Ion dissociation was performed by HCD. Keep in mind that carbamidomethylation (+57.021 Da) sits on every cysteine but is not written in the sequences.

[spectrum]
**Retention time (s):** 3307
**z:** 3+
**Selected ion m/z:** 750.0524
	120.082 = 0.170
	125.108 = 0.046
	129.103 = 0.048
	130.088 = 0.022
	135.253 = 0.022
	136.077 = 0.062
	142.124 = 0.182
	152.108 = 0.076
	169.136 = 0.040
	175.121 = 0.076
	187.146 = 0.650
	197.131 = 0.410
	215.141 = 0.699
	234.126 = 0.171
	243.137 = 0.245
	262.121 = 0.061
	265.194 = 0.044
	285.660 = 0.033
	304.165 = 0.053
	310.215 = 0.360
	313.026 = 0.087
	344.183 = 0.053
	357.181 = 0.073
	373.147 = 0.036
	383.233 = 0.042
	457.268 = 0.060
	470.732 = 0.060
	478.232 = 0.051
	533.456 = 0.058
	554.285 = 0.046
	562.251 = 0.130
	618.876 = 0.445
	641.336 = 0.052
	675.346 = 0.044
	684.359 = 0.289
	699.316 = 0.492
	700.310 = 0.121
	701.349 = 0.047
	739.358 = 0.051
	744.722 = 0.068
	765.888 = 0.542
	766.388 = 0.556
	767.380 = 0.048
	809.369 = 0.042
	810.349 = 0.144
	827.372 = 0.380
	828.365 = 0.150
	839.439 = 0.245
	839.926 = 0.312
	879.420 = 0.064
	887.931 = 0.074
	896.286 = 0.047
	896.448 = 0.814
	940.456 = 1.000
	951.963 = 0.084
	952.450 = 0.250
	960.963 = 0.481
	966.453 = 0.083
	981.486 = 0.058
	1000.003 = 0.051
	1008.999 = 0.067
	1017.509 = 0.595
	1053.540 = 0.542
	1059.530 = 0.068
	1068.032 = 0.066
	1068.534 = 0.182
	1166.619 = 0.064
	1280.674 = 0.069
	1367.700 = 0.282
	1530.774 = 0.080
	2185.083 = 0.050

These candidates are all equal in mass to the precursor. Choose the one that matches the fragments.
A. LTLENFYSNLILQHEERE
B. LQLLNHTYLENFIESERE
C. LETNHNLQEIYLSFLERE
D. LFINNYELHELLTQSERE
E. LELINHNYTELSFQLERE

A, which is LTLENFYSNLILQHEERE.

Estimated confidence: firm, 99%
Peaks accounted for: imm(F) at 120.08, imm(Y) at 136.08, a2 at 187.15, b2-H2O at 197.13, b2 at 215.14, internal NF-CO at 234.13, internal LE at 243.14, internal NF at 262.12, y2 at 304.17, b3-H2O at 310.22, internal TLE at 344.18, internal LEN at 357.18, b4 at 457.27, y7²⁺ at 470.73, internal YSNL at 478.23, b5-NH3 at 554.29, y4 at 562.25, y11-H2O²⁺ at 675.35, y11²⁺ at 684.36, y5 at 699.32, b6-NH3 at 701.35, y12²⁺ at 765.89, y12²⁺+i at 766.39, y6-H2O at 809.37, y6-NH3 at 810.35, y6 at 827.37, y14-NH3²⁺ at 887.93, y14²⁺ at 896.45, y7 at 940.46, y15-H2O²⁺ at 951.96, y15-NH3²⁺ at 952.45, y15²⁺ at 960.96, y16-NH3²⁺ at 1009.00, y16²⁺ at 1017.51, y8 at 1053.54, y17-NH3²⁺ at 1059.53, y17²⁺ at 1068.03, y9 at 1166.62, y10 at 1280.67, y11 at 1367.70, y12 at 1530.77